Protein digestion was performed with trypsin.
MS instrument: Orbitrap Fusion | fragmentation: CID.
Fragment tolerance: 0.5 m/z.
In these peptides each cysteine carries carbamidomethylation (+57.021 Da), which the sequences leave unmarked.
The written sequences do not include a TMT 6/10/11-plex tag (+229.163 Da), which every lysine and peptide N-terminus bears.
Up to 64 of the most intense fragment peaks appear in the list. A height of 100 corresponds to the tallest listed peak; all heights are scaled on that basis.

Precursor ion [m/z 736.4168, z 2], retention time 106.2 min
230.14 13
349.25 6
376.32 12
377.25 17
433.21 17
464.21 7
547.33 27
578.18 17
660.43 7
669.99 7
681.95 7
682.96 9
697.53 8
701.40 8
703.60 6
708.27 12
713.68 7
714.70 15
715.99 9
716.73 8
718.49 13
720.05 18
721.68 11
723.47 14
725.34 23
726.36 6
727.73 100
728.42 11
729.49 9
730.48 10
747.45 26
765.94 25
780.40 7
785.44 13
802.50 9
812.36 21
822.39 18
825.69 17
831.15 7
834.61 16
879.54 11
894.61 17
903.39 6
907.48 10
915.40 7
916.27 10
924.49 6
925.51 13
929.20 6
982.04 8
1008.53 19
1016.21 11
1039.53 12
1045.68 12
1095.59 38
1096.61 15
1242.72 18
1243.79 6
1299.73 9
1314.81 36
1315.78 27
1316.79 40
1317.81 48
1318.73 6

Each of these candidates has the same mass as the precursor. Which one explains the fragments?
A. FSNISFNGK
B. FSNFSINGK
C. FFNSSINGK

Result: B, FSNFSINGK.

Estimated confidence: 0.99
Peak assignments: 349.25 -> a1, 376.32 -> y1, 377.25 -> b1, 433.21 -> y2, 464.21 -> b2, 547.33 -> y3, 578.18 -> b3, 660.43 -> y4, 708.27 -> b4-NH3, 725.34 -> b4, 726.36 -> b4 isotope, 727.73 -> parent-H2O++, 747.45 -> y5, 812.36 -> b5, 894.61 -> y6, 907.48 -> b6-H2O, 925.51 -> b6, 1008.53 -> y7, 1039.53 -> b7, 1095.59 -> y8